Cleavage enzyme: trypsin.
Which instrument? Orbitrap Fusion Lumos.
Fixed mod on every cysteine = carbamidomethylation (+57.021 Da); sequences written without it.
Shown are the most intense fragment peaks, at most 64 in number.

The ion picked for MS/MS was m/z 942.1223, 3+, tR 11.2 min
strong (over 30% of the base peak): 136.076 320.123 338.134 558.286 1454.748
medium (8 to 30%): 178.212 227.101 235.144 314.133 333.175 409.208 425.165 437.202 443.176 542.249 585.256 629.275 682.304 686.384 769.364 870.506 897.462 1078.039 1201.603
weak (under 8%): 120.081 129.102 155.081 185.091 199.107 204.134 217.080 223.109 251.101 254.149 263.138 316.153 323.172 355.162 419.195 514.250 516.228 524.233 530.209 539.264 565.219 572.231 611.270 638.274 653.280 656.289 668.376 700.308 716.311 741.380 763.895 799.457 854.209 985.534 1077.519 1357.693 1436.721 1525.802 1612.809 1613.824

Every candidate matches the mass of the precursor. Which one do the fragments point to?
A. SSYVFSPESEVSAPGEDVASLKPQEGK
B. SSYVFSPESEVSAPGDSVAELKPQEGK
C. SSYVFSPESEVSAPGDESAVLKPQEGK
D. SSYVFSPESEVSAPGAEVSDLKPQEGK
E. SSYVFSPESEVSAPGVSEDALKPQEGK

Best fit: E
Matched b and y ions stand at 12 for A, 12 for B, 12 for C, 12 for D and 15 for E.

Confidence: almost certain
Ion assignments: Imm-F at 120.081; y1-H2O at 129.102; Imm-Y at 136.076; int(PG) at 155.081; int(SP) at 185.091; int(PE-CO) at 199.107; y2 at 204.134; int(ES) at 217.080; int(SY-CO) at 223.109; int(PE) at 227.101; int(YV-CO) at 235.144; int(SY) at 251.101; int(PGV) at 254.149; int(YV) at 263.138; int(SPE) at 314.133; y3-NH3 at 316.153; b3-H2O at 320.123; y3 at 333.175; b3 at 338.134; int(PQE) at 355.162; a4 at 409.208; b4-H2O at 419.195; b4 at 437.202; int(PESE) at 443.176; y5 at 558.286; int(PESEVS) at 629.275; b6-H2O at 653.280; y6-H2O at 668.376; y6 at 686.384; y7 at 799.457; y8 at 870.506; y9 at 985.534; y21^2 at 1077.519; y11 at 1201.603; y13 at 1357.693; y14-H2O at 1436.721; y14 at 1454.748; y15 at 1525.802; y16 at 1612.809; y16 iso1 at 1613.824